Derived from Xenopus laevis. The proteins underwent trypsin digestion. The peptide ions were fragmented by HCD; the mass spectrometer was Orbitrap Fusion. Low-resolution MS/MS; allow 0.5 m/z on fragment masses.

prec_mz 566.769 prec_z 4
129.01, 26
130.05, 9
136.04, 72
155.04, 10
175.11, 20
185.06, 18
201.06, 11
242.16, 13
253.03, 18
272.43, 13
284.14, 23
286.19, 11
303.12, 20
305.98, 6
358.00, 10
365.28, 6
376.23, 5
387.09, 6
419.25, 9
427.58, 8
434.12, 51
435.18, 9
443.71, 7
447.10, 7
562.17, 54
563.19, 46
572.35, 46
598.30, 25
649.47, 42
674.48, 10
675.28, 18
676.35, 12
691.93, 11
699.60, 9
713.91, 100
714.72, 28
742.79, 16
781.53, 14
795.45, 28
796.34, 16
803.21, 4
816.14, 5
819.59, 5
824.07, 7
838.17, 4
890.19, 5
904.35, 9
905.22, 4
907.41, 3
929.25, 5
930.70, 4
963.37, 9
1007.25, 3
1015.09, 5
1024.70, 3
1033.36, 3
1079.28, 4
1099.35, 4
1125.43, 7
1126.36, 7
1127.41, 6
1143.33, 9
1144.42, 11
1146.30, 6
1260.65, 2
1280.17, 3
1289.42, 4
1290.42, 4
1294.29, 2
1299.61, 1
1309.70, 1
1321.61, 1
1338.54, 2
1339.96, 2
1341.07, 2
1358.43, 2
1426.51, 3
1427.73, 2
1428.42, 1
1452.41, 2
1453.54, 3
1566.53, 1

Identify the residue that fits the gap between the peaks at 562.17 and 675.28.
They sit 113.11 apart, and that matches leucine or isoleucine (L/I) (residue mass 113.08).

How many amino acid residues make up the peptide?
Peptide length = 20 residues.

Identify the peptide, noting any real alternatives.
HDGSNFRDLTPGEYIQMAGR, probability 99%

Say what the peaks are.
175.11 y1 +R, 303.12 y3 +AG, 434.12 y4 +M, 562.17 y5 +Q, 675.28 y6 +I, 253.03 b2 +HD, 929.25 b8, 1143.33 b10 +LT, 572.35 b10++, 649.47 b12++ +PG, 1426.51 b13 +E, 713.91 b13++, 795.45 b14++ +Y, 1125.43 b10-H2O, 136.04 immonium Y, 435.18 y4 13C